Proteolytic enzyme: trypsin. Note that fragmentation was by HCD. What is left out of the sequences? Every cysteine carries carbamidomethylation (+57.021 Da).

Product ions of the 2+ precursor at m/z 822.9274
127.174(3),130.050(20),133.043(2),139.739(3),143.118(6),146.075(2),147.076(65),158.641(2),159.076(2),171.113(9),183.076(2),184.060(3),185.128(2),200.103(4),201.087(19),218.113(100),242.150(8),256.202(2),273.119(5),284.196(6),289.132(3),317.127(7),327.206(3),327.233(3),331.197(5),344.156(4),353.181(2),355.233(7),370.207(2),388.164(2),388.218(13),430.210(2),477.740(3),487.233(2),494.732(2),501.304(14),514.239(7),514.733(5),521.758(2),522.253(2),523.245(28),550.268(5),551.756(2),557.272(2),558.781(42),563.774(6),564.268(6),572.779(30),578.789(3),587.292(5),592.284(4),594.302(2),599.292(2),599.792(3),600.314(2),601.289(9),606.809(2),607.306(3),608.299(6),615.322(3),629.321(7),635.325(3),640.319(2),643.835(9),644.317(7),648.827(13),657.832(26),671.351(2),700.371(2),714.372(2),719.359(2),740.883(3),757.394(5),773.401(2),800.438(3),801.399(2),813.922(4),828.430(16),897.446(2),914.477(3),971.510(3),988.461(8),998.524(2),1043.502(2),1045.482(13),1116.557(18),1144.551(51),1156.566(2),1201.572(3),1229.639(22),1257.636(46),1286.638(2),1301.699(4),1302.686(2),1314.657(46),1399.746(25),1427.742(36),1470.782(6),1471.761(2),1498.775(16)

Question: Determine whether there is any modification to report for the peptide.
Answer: Nope.

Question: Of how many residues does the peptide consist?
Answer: It has 17 residues.

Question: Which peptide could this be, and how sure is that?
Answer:
#1 TGNAGSRLACGVIGIAQ | confident

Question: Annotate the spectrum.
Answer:
m/z 218.113: y2+
m/z 147.076: y1+
m/z 1144.551: b12+
m/z 1257.636: b13+
m/z 1314.657: b14+
m/z 1427.742: b15+
m/z 572.779: b12++
m/z 523.245: b11++
m/z 657.832: b14++
m/z 1399.746: a15+
m/z 1229.639: a13+
m/z 130.050: y1-NH3+
m/z 201.087: y2-NH3+
m/z 1116.557: a12+
m/z 1498.775: b16+
m/z 828.430: b9+
m/z 501.304: y5+
m/z 648.827: b14-H2O++
m/z 388.218: y4+
m/z 1045.482: b11+
m/z 171.113: int IG
m/z 988.461: b10+
m/z 242.150: int GIA
m/z 629.321: b13++
m/z 514.239: b11-H2O++
m/z 317.127: int CGV
m/z 355.233: int IGIA
m/z 143.118: int IG-CO
m/z 564.268: b12-NH3++
m/z 284.196: int IGI
m/z 1470.782: a16+
m/z 563.774: b12-H2O++
m/z 273.119: b3+
m/z 514.733: b11-NH3++
m/z 757.394: b8+
m/z 331.197: y3+
m/z 344.156: b4+
m/z 200.103: y2-H2O+
m/z 1301.699: y13+
m/z 813.922: prec-H2O++
m/z 740.883: b16-H2O++
m/z 800.438: a9+
m/z 370.207: y4-H2O+
m/z 714.372: b15++
m/z 133.043: immonium C(cam)
m/z 159.076: b2+
m/z 185.128: int LA
m/z 494.732: b10++
m/z 430.210: int CGVI
m/z 388.164: int ACGV

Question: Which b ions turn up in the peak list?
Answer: b2, b3, b4, b8, b9, b10, b11, b12, b13, b14, b15 and b16.

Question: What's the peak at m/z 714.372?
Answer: m/z 714.372 = b15++; the first 15 residues (TGNAGSRLACGVIGI), charge 2+.